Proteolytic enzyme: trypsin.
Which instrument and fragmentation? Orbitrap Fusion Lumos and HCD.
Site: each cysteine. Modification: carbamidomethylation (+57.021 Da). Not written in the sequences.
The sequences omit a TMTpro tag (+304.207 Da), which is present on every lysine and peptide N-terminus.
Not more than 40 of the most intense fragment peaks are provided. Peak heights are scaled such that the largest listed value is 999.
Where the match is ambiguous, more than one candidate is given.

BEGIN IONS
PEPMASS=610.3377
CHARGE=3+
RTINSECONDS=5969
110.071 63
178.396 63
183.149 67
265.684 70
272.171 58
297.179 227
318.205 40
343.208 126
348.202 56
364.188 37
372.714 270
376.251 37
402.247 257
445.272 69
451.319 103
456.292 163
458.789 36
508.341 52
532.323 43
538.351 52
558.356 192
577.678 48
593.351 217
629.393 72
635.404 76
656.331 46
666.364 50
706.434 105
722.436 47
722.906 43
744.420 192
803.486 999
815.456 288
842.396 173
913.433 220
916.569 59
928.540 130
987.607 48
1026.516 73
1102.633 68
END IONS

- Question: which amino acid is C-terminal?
  R, that is, arginine.

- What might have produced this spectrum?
  AS[Phospho]LADALPLHIAPR
Estimated confidence: very strong

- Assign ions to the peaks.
  110.07 is imm. H; 272.17 is y2; 297.18 is y5++; 343.21 is y3; 348.20 is int(PLH); 376.25 is b1; 402.25 is y7++; 445.27 is b2-H3PO4; 456.29 is y4; 458.79 is y8++; 532.32 is int(PLHIA); 558.36 is b3-H3PO4; 577.68 is parent-H3PO4+++; 593.35 is y5; 629.39 is b4-H3PO4; 656.33 is b3; 706.43 is y6; 744.42 is b5-H3PO4; 803.49 is y7; 815.46 is b6-H3PO4; 842.40 is b5; 913.43 is b6; 916.57 is y8; 928.54 is b7-H3PO4; 987.61 is y9; 1026.52 is b7; 1102.63 is y10